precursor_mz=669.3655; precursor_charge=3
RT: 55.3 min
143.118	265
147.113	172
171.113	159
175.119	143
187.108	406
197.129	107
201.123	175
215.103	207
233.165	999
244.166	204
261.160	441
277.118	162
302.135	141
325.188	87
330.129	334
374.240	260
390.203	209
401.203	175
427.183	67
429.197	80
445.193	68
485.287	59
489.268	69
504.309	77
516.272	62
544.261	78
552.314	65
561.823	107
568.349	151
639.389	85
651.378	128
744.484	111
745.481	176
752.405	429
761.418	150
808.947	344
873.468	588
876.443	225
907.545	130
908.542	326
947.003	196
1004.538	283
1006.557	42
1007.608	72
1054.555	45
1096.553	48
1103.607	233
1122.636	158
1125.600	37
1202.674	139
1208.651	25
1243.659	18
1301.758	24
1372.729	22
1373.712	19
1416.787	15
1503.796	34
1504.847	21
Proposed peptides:
  LFEISDVVVKDSGKDVGAK, very strong, 99%
Formula: C89H148N22O30
Monoisotopic mass: 2005.0732 Da
Error: +0.7 ppm
Intensity explained: 65%
Bond coverage: 13 of 18
Source protein: Phenylalanine--tRNA ligase beta subunit (Farsb, Q9WUA2)
Protein positions: 474-492
Protein's organism: Mus musculus
Order not fixed by the main ion series: S5-D6, S12-K14, V16-A18
Marked peaks: y1 (147.113), int(DV-CO) (187.108), y2-NH3 (201.123), int(DV) (215.103), a2 (233.165), b2 (261.160), int(FE) (277.118), int(SDV) (302.135), y4 (374.240), b3 (390.203), int(SDVV) (401.203), int(EISD) (445.193), y5 (489.268), y13^2 (651.378), y15^2 (752.405), y8 (761.418), y16^2 (808.947), y17^2 (873.468), y9 (876.443), y18^2 (947.003), y10 (1004.538), y11 (1103.607), y12 (1202.674), y15 (1503.796)

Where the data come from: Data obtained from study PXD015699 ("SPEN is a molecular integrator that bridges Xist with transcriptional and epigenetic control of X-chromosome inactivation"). Species of origin: Mus musculus. Recorded for this sample: material: nuclear extract; extract: GFP-trap immunoprecipitate. The digestion used trypsin. Fragmentation was carried out by HCD, with Q Exactive HF-X as the instrument.